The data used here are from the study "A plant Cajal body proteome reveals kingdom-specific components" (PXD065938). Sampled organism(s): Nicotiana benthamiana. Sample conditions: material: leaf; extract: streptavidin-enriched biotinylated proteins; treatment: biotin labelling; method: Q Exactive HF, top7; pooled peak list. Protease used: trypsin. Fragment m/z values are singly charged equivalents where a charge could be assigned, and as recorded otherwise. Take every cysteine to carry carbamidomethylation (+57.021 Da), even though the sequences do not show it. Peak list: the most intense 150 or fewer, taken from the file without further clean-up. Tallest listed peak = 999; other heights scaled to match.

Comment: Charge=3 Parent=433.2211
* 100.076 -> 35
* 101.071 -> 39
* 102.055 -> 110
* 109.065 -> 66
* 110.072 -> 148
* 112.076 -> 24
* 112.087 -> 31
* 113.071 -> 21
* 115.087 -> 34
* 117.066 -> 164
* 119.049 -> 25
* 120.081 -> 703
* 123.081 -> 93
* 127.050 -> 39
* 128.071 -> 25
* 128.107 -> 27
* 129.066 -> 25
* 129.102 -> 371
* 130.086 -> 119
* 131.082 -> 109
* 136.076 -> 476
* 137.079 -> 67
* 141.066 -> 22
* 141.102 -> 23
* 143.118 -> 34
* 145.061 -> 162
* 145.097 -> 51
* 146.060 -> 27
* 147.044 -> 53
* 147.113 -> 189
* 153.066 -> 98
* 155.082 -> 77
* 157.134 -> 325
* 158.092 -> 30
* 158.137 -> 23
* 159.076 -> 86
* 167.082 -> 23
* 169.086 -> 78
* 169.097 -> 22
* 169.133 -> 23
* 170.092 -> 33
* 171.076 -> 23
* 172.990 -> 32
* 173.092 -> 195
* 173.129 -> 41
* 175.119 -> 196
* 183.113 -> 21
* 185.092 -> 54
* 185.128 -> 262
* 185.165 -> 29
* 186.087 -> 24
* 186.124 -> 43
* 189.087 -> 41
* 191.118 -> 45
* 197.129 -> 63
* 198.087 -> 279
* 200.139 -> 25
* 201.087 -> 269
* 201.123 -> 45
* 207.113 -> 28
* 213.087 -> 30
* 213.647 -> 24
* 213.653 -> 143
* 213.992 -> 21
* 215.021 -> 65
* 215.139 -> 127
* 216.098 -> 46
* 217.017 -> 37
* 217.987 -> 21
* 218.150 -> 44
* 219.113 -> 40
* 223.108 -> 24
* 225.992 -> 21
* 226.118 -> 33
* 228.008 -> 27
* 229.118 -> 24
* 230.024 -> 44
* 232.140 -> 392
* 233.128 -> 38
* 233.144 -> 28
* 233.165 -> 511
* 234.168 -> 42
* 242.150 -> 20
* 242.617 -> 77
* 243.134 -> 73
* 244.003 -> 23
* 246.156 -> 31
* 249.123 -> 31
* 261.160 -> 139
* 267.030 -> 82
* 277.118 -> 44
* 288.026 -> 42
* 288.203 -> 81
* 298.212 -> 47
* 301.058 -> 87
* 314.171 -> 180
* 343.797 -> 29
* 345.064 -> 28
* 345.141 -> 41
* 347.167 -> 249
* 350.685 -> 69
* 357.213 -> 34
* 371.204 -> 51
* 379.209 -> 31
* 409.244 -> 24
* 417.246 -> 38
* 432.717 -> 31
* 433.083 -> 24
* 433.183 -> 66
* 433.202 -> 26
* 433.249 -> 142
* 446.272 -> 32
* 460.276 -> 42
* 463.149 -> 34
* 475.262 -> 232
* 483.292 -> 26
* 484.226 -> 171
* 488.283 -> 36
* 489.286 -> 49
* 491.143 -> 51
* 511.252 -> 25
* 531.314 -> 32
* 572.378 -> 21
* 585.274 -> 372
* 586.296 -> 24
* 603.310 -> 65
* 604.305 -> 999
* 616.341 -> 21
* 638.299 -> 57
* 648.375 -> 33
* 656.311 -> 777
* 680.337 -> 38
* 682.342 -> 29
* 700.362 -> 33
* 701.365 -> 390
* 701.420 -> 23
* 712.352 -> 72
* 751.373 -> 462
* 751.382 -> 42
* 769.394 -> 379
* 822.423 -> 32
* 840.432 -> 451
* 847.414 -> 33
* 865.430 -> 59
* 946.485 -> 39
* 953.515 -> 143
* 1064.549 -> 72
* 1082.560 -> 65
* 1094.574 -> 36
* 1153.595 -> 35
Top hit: GSAELAIATHN[Deamidated]GR
How sure: 0.99
Next best: none in contention
Modified residues: deamidation on N11; Molecular formula: C53H88N18O20; Backbone bonds with an ion: 11 of 12; Observed mass: 1296.641 Da
Ions assigned: 175.12 (y1); 232.14 (y2); 347.17 (y3); 484.23 (y4); 242.62 (y4²⁺); 585.27 (y5); 656.31 (y6); 769.39 (y7); 840.43 (y8); 953.52 (y9); 1082.56 (y10); 1153.60 (y11); 145.06 (b2); 216.10 (b3); 345.14 (b4); 158.09 (y1-NH3); 638.30 (y6-H2O); 751.38 (y7-H2O); 822.42 (y8-H2O); 1064.55 (y10-H2O); 127.05 (b2-H2O); 198.09 (b3-H2O); 511.25 (b6-H2O); 117.07 (a2); 298.21 (LAI internal); 314.17 (AEL internal); 357.21 (AIAT internal); 102.06 (imm. E); 110.07 (imm. H); 112.09 (imm. R-NH3); 233.14 (y2 iso1)